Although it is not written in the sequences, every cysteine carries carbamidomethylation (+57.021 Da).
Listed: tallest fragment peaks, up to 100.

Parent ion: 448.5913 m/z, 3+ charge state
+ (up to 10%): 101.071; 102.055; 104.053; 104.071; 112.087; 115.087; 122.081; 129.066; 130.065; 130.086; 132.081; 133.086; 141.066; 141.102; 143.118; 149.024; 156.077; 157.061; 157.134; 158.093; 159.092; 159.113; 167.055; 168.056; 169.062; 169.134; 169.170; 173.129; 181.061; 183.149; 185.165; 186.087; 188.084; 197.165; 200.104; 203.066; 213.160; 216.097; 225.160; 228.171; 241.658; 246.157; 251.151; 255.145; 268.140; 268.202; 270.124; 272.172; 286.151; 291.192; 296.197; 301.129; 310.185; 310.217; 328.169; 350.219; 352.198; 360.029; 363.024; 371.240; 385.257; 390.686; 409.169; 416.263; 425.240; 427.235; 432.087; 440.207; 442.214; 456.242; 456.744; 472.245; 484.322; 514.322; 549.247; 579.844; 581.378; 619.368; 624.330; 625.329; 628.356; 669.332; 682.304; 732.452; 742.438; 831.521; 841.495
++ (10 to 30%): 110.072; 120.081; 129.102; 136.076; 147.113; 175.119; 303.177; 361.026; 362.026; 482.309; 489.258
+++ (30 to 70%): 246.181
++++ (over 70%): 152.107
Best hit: ANMK(+68.03)VLHPLPR - confident
Bonds covered: 9 of 10; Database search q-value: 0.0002; Protein match: Aspartate carbamoyltransferase catalytic subunit (pyrB, P0A788); Organism: Escherichia coli; Order not shown by the fragments: A1-N2
Explained peaks: 175.12 -> y1; 272.17 -> y2; 385.26 -> y3; 482.31 -> y4; 241.66 -> y4++; 619.37 -> y5; 310.19 -> y5++; 732.45 -> y6; 831.52 -> y7; 416.26 -> y7++; 514.32 -> y8++; 579.84 -> y9++; 186.09 -> b2; 255.15 -> y2-NH3; 628.36 -> y10-NH3++; 169.06 -> b2-NH3; 158.09 -> a2; 350.22 -> internal VLH; 427.24 -> internal MK(+68.03)V; 442.21 -> internal NMK(+68.03); 104.05 -> imm M; 110.07 -> imm H; 112.09 -> imm R-NH3

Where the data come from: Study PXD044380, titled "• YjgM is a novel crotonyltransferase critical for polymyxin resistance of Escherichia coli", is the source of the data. Taxon: Escherichia coli. The study asks whether lysine crotonylation occurs in Escherichia coli and how the crotonyltransferase YjgM affects polymyxin resistance through crotonylation of PmrA. Crotonylated peptides were enriched from whole-cell protein digests and analysed by LC-MS/MS. Only one wild-type run is deposited here. Experimental condition: material: whole-cell protein; genotype: wild type; extract: crotonyl-lysine peptide enrichment. The enzyme used for digestion was trypsin. Instrument used: Q Exactive. Fragmentation used: HCD.